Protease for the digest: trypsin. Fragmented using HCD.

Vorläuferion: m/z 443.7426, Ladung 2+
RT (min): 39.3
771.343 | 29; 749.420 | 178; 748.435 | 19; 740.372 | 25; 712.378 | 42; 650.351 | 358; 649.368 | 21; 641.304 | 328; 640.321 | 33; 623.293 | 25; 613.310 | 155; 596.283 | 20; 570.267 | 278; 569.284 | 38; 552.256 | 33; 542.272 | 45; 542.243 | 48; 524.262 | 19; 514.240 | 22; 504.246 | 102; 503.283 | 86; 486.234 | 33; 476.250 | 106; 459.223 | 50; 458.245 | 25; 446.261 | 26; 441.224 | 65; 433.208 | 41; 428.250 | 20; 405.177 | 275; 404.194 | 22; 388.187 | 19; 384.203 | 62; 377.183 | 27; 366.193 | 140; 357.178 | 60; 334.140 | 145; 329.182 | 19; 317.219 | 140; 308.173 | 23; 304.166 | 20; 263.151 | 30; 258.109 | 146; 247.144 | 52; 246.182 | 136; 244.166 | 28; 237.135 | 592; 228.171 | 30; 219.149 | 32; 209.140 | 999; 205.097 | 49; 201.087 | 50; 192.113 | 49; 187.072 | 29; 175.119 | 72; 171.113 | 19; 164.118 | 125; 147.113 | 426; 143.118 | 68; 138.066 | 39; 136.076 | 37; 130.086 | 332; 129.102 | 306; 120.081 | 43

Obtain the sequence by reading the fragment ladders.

The precursor m/z of 443.7426 at charge 2+ translates to a neutral mass of 885.471 Da.

From a start of water plus a proton (19.018), the y ions read from the C-terminal end:
y1 147.113: +128.095 = K
y2 246.182: +99.069 = V
y3 317.219: +71.037 = A
y4 446.261: +129.042 = perhaps E
y5 503.283: +57.022 = G
y6 650.351: +147.068 = F
y7 749.420: +99.069 = V
Last y -> MH+ (whole peptide): 137.06 = H

b ladder from the N-terminus, baseline proton = 1.007:
b2 237.135: +236.128 = possibly H + V
b3 384.203: +147.068 = F
b4 441.224: +57.021 = G
b5 570.267: +129.043 = perhaps E
b6 641.304: +71.037 = A
b7 740.372: +99.068 = V
Spacing between the final b ion and MH+ minus water: 128.10 = K

Putting the steps together: HVFG[129.043]AVK. This is not a full sequence.

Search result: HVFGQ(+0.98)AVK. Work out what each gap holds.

- Q(+0.98): calculated 129.043, observed 129.043
Peptide mass: 885.471 Da (calculated).

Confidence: almost certain, 99%
Fragment annotation: 147.11 -> y1, 246.18 -> y2, 317.22 -> y3, 446.26 -> y4, 503.28 -> y5, 650.35 -> y6, 749.42 -> y7, 237.14 -> b2, 384.20 -> b3, 441.22 -> b4, 570.27 -> b5, 641.30 -> b6, 740.37 -> b7, 129.10 -> y1-H2O, 130.09 -> y1-NH3, 228.17 -> y2-H2O, 428.25 -> y4-H2O, 366.19 -> b3-H2O, 552.26 -> b5-H2O, 623.29 -> b6-H2O, 209.14 -> a2, 542.27 -> a5, 613.31 -> a6, 712.38 -> a7, 143.12 -> internal-AV-CO, 171.11 -> internal-AV, 187.07 -> internal-GQ(+0.98), 201.09 -> internal-Q(+0.98)A, 205.10 -> internal-FG, 219.15 -> internal-VF-CO, 247.14 -> internal-VF, 258.11 -> internal-GQ(+0.98)A, 304.17 -> internal-VFG, 334.14 -> internal-FGQ(+0.98), 357.18 -> internal-GQ(+0.98)AV, 405.18 -> internal-FGQ(+0.98)A, 433.21 -> internal-VFGQ(+0.98), 120.08 -> imm F